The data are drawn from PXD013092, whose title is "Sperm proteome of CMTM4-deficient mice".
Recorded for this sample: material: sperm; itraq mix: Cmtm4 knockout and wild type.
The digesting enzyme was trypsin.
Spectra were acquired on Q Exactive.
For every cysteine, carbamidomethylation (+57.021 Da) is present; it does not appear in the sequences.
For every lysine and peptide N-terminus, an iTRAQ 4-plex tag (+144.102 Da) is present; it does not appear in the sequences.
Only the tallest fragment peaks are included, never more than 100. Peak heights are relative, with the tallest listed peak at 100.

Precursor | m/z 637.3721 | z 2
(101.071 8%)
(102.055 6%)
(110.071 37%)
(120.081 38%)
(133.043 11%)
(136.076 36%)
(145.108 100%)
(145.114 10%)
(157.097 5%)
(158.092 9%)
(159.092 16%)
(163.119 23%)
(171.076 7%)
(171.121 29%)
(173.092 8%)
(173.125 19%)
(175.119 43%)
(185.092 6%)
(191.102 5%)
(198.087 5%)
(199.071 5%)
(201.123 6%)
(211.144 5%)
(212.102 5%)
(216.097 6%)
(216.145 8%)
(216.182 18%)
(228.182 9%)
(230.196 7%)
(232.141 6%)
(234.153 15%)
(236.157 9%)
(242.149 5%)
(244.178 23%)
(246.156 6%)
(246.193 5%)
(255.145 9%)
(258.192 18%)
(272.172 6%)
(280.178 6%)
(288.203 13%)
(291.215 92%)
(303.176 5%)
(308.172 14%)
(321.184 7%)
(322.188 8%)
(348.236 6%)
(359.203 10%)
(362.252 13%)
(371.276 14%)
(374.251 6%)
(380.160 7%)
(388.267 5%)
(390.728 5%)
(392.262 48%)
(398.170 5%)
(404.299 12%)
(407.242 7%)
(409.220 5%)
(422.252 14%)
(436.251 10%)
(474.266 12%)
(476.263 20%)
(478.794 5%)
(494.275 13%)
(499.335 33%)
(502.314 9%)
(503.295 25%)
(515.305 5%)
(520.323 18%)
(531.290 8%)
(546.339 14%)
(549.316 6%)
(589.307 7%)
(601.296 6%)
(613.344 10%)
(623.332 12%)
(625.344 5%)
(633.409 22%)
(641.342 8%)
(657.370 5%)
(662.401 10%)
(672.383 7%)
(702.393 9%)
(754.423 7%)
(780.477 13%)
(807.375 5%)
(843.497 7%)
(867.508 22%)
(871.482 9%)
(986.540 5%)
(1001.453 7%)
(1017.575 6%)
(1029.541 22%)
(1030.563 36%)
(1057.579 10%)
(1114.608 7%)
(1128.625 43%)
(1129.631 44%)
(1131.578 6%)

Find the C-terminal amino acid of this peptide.
Lysine (K)

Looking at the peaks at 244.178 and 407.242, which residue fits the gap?
The peaks are 163.064 apart, matching tyrosine (Y) with residue mass 163.063.

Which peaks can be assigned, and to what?
291.215 y1 +K | 392.262 y2 +T | 520.323 y3 +Q | 633.409 y4 +L | 780.477 y5 +F | 867.508 y6 +S | 1030.563 y7 +Y | 244.178 b1 +V | 407.242 b2 +Y | 494.275 b3 +S | 641.342 b4 +F | 754.423 b5 +L | 374.251 y2-H2O | 502.314 y3-H2O | 503.295 y3-NH3 | 476.263 b3-H2O | 623.332 b4-H2O | 216.182 a1 | 613.344 a4 | 380.160 int YSF-H2O | 398.170 int YSF | 101.071 Q immonium | 120.081 F immonium | 136.076 Y immonium | 145.108 tag ion

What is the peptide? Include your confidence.
VYSFLQTK (0.99)

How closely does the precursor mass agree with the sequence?
The error is -2.0 ppm, given a calculated m/z of 637.3734.

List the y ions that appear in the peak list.
y1, y2, y3, y4, y5, y6 and y7.